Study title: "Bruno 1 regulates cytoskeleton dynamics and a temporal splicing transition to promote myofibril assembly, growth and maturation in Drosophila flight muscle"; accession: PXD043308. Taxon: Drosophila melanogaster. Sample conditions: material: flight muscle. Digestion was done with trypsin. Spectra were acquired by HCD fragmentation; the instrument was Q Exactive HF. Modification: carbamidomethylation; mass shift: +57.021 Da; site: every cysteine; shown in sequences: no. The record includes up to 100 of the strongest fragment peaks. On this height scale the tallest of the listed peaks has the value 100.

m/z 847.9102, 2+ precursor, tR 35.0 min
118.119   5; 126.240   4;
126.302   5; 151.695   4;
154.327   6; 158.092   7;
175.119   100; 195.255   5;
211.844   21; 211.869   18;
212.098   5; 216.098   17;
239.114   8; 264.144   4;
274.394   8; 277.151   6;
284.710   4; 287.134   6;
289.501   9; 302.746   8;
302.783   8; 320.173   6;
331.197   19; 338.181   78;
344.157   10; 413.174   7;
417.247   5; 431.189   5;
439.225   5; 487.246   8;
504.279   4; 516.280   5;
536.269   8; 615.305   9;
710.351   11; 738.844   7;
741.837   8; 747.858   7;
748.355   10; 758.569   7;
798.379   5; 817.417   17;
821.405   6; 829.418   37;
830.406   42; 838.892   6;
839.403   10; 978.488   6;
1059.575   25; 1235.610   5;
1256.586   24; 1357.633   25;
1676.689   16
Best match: VTHTGQVFDKEDYR
Confidence: 99%
Mods: none | Elemental formula: C74H111N21O25 | Theoretical neutral mass: 1693.8060 Da | Intensity explained: 46% | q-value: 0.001 | Precursor neutral mass: 1693.806 Da | Residues the ladder does not order: G5-Q6, V7-D9, K10-D12
Fragment annotation: y1 175.119, y5 710.351, y8²⁺ 536.269, y10 1256.586, y12²⁺ 747.858, y13²⁺ 798.379, b3 338.181, b4 439.225, b12 1357.633, y1-NH3 158.092, y12-H2O²⁺ 738.844, b3-H2O 320.173, precursor-H2O²⁺ 838.892, precursor-NH3²⁺ 839.403, TH internal 239.114, TGQ internal 287.134, y12²⁺+i 748.355